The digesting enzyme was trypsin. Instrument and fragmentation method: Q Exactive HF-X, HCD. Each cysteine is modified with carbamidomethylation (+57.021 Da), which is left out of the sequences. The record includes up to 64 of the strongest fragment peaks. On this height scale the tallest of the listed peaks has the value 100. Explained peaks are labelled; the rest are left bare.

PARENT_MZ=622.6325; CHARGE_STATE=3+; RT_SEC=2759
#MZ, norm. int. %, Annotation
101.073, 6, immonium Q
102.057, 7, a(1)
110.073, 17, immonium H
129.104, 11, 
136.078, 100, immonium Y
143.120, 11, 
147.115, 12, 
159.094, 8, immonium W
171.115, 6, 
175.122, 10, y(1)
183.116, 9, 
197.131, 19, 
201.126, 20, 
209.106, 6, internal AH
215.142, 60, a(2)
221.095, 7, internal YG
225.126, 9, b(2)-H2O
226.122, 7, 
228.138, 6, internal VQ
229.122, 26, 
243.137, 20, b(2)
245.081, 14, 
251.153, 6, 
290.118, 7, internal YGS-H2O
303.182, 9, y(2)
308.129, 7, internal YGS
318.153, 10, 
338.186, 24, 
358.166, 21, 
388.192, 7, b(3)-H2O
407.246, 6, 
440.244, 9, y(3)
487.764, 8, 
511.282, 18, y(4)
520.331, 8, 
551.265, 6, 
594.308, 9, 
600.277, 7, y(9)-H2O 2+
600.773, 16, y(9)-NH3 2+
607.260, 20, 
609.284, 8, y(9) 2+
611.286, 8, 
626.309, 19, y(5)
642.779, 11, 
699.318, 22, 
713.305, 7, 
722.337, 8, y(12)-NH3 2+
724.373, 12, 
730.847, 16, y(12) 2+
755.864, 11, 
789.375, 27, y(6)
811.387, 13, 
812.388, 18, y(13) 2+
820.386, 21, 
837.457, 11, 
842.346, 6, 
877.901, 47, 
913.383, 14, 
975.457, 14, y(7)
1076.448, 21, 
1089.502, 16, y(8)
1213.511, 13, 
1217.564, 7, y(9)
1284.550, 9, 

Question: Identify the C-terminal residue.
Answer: It is arginine (R).

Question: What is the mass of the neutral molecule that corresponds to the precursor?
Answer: Using (m/z − 1.00728) × 3, the mass is 1864.876 Da.

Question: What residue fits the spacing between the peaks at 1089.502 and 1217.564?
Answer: It works out to 128.062, which fits glutamine (Q) (residue mass 128.059).

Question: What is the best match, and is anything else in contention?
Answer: ELYGSVQNWYDAHQR
Probability: 0.99
Further peaks fit a co-eluting peptide: IDEILAHYAECNYEK [z=3] - 147.115 is y(1) | 229.122 is b(2) | 358.166 is b(3) | 713.305 is y(5) | 842.346 is y(6) | 913.383 is y(7) | 1076.448 is y(8) | 1213.511 is y(9) | 1284.550 is y(10)